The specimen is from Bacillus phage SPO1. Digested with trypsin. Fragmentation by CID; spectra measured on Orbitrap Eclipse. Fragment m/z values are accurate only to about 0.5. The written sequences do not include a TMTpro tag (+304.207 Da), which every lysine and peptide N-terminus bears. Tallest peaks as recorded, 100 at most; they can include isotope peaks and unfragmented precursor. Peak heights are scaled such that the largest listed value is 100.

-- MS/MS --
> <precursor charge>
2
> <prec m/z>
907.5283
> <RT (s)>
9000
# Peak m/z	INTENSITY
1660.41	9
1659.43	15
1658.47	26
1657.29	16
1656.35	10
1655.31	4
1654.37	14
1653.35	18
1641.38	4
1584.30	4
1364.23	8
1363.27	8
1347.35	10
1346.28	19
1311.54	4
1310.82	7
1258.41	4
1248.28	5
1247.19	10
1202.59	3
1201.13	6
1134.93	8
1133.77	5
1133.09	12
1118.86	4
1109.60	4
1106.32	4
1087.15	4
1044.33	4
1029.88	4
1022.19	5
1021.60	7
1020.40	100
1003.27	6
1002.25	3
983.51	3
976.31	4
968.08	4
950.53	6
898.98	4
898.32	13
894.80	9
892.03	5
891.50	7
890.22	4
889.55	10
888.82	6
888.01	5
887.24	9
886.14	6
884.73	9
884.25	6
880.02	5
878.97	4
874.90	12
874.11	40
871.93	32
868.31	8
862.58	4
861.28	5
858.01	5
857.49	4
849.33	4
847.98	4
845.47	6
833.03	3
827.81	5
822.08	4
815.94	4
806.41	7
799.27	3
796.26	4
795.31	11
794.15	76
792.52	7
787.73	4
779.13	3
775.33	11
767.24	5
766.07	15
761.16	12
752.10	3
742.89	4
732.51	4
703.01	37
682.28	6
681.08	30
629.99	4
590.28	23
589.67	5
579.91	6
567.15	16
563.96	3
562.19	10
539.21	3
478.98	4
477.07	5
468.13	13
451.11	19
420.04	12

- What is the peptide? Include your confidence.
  {"YVNLPELTEK": "high, 99%"}

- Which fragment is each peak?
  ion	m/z
y1	451.11
b1	468.13
a2	539.21
y2-18	562.19
b2	567.15
y3 or b3	681.08
y4 or b4	794.15
p-18(2+)	898.32
y6	1020.40
y6 13C	1021.60

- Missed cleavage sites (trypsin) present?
  Count: 0.

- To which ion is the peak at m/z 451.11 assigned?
  m/z 451.11 is identified as y1, representing the last residue (K), charge 1+.

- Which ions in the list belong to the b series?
  b1 and b2.